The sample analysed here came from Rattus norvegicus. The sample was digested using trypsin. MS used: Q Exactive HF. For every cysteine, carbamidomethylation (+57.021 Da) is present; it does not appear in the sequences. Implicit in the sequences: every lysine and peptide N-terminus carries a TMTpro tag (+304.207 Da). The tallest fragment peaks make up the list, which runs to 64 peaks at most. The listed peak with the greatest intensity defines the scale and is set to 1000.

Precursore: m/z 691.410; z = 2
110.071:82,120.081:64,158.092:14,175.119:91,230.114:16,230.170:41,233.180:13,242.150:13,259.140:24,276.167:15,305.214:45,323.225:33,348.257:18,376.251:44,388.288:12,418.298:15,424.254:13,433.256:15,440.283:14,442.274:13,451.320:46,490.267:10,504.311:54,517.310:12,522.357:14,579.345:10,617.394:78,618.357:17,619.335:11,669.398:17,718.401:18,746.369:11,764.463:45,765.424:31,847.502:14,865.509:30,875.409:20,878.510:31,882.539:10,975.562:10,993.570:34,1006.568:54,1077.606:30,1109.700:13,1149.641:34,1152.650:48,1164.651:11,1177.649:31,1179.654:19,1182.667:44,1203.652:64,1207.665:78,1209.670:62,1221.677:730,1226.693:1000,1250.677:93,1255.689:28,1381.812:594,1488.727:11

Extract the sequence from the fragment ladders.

The precursor appears at m/z 691.410 with charge 2+; its neutral mass is 1380.805 Da.

Take water plus a proton (19.018) as the start and read the y series from the C-terminus:
y1 175.119: +156.101 = R
y2 276.167: +101.048 = T
y4 517.310: +241.143 = a gap (could be L/I + Q, in either order)
y5 618.357: +101.047 = T
y6 765.424: +147.067 = F
y7 878.510: +113.086 = L/I
y8 1006.568: +128.058 = Q
How far from the last y ion to MH+? 375.24 = A with the terminal +304.21

b series, reading in from the N-terminus, initial value a proton (1.007):
b1 376.251: +375.244 = A with the terminal +304.21
b2 504.311: +128.060 = Q
b3 617.394: +113.083 = L/I
b4 764.463: +147.069 = F
b5 865.509: +101.046 = T
b6 993.570: +128.061 = Q
The whole peptide (MH+ - H2O) lies 370.23 above the last b ion, matching a gap (residues unknown)

From b 993.570, y 276.167 and the neutral mass: 113.08 = L/I

We match the spectrum to AQLFTQITR, calculated mass 1380.805 Da. Telling L from I takes more than these masses.

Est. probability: 0.99
Peak annotations: 175.119 [y1 +R], 276.167 [y2 +T], 517.310 [y4 +QI], 618.357 [y5 +T], 765.424 [y6 +F], 878.510 [y7 +L], 1006.568 [y8 +Q], 376.251 [b1 +A], 504.311 [b2 +Q], 617.394 [b3 +L], 764.463 [b4 +F], 865.509 [b5 +T], 993.570 [b6 +Q], 158.092 [y1-NH3], 259.140 [y2-NH3], 847.502 [b5-H2O], 975.562 [b6-H2O], 348.257 [a1], 1381.812 [precursor], 120.081 [imm. F], 305.214 [whole tag]